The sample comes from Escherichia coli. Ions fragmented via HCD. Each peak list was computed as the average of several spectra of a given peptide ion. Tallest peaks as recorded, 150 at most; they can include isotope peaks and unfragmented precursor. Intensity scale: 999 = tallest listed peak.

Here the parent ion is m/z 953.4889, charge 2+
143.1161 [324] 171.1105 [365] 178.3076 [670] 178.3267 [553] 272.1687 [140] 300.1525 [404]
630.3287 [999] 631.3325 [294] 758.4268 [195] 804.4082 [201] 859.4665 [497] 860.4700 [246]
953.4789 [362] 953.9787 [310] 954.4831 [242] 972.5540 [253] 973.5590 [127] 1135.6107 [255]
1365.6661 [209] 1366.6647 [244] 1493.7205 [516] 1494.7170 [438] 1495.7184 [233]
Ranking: {"GLEIGADDYITKPFNPR": "99%"}
Cleavages seen: 10 of 16
Peak labels: 272.17 [y2]; 630.33 [y5]; 758.43 [y6]; 859.47 [y7]; 972.55 [y8]; 1135.61 [y9]; 1365.67 [y11]; 1493.72 [y13]; 171.11 [b2]; 300.15 [b3]; 143.12 [a2]; 953.48 [precursor++]; 631.33 [y5 M+1]; 860.47 [y7 M+1]; 953.98 [precursor++ M+1]; 954.48 [precursor++ M+2]; 973.56 [y8 M+1]; 1366.66 [y11 M+1]; 1494.72 [y13 M+1]; 1495.72 [y13 M+2]